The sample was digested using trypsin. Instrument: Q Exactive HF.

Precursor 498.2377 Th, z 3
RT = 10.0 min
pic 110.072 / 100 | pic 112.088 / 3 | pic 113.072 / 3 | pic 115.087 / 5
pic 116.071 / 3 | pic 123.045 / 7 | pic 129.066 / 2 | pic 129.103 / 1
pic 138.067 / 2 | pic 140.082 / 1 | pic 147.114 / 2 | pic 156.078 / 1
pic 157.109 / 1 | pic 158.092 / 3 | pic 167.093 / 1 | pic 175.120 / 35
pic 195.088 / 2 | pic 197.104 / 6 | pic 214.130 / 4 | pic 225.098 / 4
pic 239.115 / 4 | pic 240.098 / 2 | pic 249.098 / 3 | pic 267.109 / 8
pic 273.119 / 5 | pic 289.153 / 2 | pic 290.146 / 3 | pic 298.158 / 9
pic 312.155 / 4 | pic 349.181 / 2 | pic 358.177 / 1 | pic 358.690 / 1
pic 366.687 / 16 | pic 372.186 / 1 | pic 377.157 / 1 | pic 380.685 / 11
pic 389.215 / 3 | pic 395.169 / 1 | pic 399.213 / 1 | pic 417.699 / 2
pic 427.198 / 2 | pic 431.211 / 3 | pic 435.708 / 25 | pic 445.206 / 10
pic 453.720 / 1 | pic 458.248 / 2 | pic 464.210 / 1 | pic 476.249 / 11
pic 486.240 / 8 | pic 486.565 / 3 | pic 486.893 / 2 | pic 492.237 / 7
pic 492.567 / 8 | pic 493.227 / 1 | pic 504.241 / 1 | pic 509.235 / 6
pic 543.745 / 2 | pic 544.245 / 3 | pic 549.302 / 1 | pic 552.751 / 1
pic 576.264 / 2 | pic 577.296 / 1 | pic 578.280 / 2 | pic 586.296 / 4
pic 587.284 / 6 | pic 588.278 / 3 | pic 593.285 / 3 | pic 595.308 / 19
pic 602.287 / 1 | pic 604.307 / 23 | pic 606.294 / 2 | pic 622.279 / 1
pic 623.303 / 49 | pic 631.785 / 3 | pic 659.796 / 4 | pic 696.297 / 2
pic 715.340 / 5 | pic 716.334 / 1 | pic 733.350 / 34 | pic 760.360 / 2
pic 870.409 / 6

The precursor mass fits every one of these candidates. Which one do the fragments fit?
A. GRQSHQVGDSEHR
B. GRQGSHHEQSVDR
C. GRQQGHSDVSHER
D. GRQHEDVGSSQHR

B: GRQGSHHEQSVDR.

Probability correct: 0.99
Peak identities:
mz,ion
175.120,y1
290.146,y2
389.215,y3
476.249,y4
604.307,y5
733.350,y6
870.409,y7
435.708,y7^2
504.241,y8^2
576.264,y10^2
214.130,b2
399.213,b4
486.240,b5
623.303,b6
312.155,b6^2
760.360,b7
380.685,b7^2
445.206,b8^2
509.235,b9^2
552.751,b10^2
602.287,b11^2
659.796,b12^2
157.109,y1-18
158.092,y1-17
273.119,y2-17
372.186,y3-17
586.296,y5-18
587.284,y5-17
715.340,y6-18
358.177,y6-18^2
427.198,y7-17^2
631.785,y11-17^2
197.104,b2-17
543.745,b10-18^2
593.285,b11-18^2
458.248,a5
595.308,a6
492.237,prec-18^3
492.567,prec-17^3
225.098,SH internal
239.115,HE-28 internal
249.098,HE-18 internal
267.109,HE internal
377.157,HEQ-18 internal
395.169,HEQ internal
110.072,imm. H
112.088,imm. R-17